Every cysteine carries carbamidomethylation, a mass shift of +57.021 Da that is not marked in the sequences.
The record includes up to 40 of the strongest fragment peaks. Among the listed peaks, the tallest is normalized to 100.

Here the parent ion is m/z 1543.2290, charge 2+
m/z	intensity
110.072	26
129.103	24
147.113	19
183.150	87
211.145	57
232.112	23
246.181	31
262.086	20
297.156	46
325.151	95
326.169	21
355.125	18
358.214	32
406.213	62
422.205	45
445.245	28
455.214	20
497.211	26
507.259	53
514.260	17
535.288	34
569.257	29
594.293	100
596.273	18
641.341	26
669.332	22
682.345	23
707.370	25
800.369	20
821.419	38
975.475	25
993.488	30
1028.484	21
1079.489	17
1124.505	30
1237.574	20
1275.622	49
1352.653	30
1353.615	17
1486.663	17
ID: AN[Ammonia-loss]GVPLFSSHMIDLSEEPVEENISTCVK
Confidence in the match: fair, 70%
Other contenders: something unlisted - speculative, 30%
Observed mass: 3084.443 Da
Explained peaks: 110.072 = imm H, 129.103 = y1-H2O, 147.113 = y1, 183.150 = int. PL-CO, 211.145 = int. PL, 246.181 = y2, 262.086 = int. TC, 297.156 = a4, 325.151 = b4, 326.169 = int. EPV, 358.214 = int. PLF, 406.213 = y3, 422.205 = b5, 445.245 = int. PLFS, 455.214 = int. EEPV, 507.259 = y4, 535.288 = b6, 569.257 = int. PVEEN, 594.293 = y5, 669.332 = int. PLFSSH, 682.345 = b7, 707.370 = y6, 821.419 = y7, 975.475 = b10-H2O, 993.488 = b10, 1079.489 = y9, 1124.505 = b11, 1237.574 = b23-H2O(2+), 1275.622 = y11, 1352.653 = b13

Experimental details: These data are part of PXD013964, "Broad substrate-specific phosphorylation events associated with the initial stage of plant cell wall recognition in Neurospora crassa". Sample source (organism): Neurospora crassa. Recorded for this sample: strain: FGSC 2489; genotype: wild type; medium: Vogel's salts, pre-grown on 2% sucrose; treatment: D-xylose; dose: 2 mM; time: 2 minute. Proteolysis: trypsin. Which instrument? Q Exactive.